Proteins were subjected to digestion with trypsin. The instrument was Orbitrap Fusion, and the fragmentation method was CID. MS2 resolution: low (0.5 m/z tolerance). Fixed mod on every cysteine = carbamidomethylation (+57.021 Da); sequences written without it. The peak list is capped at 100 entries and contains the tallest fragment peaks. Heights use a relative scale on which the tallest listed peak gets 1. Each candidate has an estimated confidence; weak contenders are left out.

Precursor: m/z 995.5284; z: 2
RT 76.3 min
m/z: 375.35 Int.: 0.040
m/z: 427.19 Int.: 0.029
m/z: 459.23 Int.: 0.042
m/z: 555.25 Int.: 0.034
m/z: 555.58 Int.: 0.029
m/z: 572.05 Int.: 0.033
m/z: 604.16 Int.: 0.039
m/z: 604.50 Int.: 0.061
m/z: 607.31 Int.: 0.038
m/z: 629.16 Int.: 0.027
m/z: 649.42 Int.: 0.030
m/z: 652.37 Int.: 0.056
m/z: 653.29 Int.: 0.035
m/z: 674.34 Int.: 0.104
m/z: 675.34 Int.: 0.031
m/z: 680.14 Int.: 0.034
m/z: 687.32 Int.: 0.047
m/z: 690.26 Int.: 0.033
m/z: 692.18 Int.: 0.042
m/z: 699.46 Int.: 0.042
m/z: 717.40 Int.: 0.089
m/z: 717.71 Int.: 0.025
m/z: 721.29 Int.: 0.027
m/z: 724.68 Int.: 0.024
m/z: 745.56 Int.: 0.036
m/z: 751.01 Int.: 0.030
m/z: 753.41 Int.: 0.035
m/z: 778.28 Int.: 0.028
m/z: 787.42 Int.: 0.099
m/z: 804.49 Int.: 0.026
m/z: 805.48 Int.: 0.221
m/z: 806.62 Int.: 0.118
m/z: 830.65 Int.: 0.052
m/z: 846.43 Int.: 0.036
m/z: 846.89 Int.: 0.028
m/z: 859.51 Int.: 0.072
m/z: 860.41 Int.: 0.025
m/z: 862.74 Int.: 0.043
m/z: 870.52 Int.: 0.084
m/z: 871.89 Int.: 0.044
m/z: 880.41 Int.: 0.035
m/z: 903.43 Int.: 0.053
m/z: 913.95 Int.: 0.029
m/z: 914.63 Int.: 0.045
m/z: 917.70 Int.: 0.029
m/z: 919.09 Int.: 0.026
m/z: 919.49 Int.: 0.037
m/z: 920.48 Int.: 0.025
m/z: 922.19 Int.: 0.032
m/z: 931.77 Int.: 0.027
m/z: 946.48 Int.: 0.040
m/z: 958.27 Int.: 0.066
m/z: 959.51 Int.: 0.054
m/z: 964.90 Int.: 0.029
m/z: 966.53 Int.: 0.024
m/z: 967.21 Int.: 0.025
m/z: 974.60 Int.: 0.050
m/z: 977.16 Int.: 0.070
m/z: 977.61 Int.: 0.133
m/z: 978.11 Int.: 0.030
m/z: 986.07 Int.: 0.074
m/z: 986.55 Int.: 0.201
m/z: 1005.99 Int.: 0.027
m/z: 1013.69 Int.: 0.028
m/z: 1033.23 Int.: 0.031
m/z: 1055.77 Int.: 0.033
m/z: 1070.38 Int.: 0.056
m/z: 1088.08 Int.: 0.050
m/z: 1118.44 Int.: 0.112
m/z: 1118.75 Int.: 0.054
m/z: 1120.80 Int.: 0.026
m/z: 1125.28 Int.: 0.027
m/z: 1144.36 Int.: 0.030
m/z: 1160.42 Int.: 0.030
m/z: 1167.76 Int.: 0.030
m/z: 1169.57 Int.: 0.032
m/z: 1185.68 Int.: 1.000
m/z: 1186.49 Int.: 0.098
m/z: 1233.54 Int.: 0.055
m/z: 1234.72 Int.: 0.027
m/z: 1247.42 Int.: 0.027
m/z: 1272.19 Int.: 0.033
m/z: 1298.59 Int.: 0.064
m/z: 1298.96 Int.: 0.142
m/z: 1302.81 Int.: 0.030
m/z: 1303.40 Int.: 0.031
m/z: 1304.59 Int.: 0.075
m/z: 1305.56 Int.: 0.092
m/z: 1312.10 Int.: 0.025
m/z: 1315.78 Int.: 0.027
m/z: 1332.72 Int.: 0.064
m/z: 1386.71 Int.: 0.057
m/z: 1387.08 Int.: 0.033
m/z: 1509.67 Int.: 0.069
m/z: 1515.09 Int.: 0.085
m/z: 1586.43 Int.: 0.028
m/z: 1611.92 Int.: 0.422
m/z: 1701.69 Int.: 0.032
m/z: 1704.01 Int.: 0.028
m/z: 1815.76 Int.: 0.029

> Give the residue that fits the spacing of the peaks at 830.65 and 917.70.
Gap: 87.05 | Match: serine (S) | Residue mass: 87.03

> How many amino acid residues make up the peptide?
19 residues.

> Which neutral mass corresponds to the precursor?
1989.042 Da; that is (m/z − 1.00728) times 2.

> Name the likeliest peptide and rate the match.
1. YSKPSELPNGSIIGTASLR | very strong, 99%

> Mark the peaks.
  375.35 y3
  604.50 y6
  717.40 y7
  830.65 y8
  917.70 y9
  974.60 y10
  1185.68 y12
  1298.96 y13
  1515.09 y15
  1611.92 y16
  870.52 y17(2+)
  805.48 b7
  1386.71 b13
  699.46 y7-H2O
  1167.76 y12-H2O
  674.34 b6-H2O
  787.42 b7-H2O
  986.55 precursor-H2O(2+)
  806.62 b7 isotope
  1186.49 y12 isotope

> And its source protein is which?
hydroxymethylbilane synthase (AB1Y20_003797, A0AB34J8B4), residues 158 to 176.